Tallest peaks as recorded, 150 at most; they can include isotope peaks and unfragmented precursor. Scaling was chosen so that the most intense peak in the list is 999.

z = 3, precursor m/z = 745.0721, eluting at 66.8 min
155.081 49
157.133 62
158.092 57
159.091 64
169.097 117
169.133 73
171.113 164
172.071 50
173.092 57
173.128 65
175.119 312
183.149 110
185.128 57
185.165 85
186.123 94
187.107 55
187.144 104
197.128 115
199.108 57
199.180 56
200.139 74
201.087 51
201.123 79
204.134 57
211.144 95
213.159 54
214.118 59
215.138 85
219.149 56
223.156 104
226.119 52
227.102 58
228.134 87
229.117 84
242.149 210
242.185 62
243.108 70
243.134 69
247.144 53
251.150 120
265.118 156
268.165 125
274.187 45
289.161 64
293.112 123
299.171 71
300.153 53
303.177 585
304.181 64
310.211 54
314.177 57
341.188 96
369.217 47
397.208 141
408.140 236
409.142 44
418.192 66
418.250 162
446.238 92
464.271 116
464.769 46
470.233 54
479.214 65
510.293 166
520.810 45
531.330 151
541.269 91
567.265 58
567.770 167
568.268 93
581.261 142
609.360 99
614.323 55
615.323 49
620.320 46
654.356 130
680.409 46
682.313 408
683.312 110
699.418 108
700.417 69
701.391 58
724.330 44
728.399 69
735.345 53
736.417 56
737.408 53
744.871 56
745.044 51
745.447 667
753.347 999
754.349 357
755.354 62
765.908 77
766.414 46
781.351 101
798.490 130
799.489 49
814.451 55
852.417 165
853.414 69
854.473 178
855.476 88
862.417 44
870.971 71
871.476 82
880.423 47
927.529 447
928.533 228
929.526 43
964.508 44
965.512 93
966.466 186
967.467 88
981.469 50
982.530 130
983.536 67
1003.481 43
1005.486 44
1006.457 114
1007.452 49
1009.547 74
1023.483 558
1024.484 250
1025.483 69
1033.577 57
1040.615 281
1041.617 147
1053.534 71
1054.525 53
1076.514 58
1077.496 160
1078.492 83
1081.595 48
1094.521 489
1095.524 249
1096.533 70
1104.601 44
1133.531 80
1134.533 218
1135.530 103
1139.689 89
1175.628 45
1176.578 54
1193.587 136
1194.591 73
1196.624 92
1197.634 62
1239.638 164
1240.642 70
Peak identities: int AT-18 = 155.081 | y_1-17 = 158.092 | int PA = 169.097 | int AV = 171.113 | int GN = 172.071 | int AT = 173.092 | y_1 = 175.119 | int LV-28 = 185.165 | int NV-28 = 186.123 | int KA = 200.139 | int VE-28 = 201.123 | int LV = 213.159 | int NV = 214.118 | int EL-28 = 215.138 | int VAG = 228.134 | int VE = 229.117 | b_2 = 242.185 | int AGN = 243.108 | int EL = 243.134 | int TY = 265.118 | int PAV = 268.165 | int AVE = 300.153 | y_3 = 303.177 | y_3 isotope = 304.181 | int PAVE = 397.208 | b_9^2 = 464.271 | b_9^2 isotope = 464.769 | int PAVEL = 510.293 | b_10^2 = 520.810 | b_5 = 531.330 | y_5 = 581.261 | int PAVELV = 609.360 | y_6 = 682.313 | y_6 isotope = 683.312 | b_7 = 699.418 | b_7 isotope = 700.417 | y_7-18 = 735.345 | y_7 = 753.347 | y_7 isotope = 754.349 | y_7 2nd isotope = 755.354 | b_8 = 798.490 | b_8 isotope = 799.489 | y_8 = 852.417 | y_8 isotope = 853.414 | b_9 = 927.529 | b_9 isotope = 928.533 | y_9 = 966.466 | y_9 isotope = 967.467 | y_10-18 = 1005.486 | y_10-17 = 1006.457 | y_10-17 isotope = 1007.452 | y_10 = 1023.483 | y_10 isotope = 1024.484 | y_10 2nd isotope = 1025.483 | b_10 = 1040.615 | b_10 isotope = 1041.617 | y_11-18 = 1076.514 | y_11-17 = 1077.496 | y_11-17 isotope = 1078.492 | y_11 = 1094.521 | y_11 isotope = 1095.524 | y_11 2nd isotope = 1096.533 | b_11 = 1139.689 | y_12-17 = 1176.578 | y_12 = 1193.587 | y_12 isotope = 1194.591
Assignment: IKAAFPAVELVAGNVATYDGAR (99%)
PTMs: none
Molecular formula: C101H161N27O30
Monoisotopic mass: 2232.1903 Da
Precursor error: +1.9 ppm
Explained intensity: 58%
Stretches of unproven order: I1-K2, A3-F5, P6-A7, Y18-D19, G20-A21

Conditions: This one is from Moorella thermoacetica ATCC 39073. Enzyme: trypsin. These are HCD spectra acquired on Exactive Plus.